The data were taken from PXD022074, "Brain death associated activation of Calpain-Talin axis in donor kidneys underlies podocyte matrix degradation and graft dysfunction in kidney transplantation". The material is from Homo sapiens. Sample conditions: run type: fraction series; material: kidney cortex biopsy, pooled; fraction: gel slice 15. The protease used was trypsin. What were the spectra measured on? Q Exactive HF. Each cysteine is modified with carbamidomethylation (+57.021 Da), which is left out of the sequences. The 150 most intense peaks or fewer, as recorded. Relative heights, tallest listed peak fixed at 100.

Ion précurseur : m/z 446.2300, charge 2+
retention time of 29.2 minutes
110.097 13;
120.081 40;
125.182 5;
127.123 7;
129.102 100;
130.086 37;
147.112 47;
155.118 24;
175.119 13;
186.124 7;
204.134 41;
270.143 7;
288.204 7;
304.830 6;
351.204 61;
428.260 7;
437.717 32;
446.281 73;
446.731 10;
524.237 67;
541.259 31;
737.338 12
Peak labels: 147.112 y1 +K, 204.134 y2 +G, 351.204 y3 +F, 737.338 y7, 155.118 b1 +[Delta:H(2)C(2)]-K, 270.143 b2 +D, 541.259 b5 +GVD, 129.102 y1-H2O, 130.086 y1-NH3, 186.124 y2-H2O, 524.237 b5-NH3, 127.123 a1, 437.717 precursor-NH3++, 120.081 imm F
Proposed sequence: [Delta:H(2)C(2)]-KDGVDFGK
Reliability: 90%
PTMs: an acetaldehyde adduct on the N-terminus; Monoisotopic mass: 890.4498 Da; Backbone bonds with an ion: 5 of 7; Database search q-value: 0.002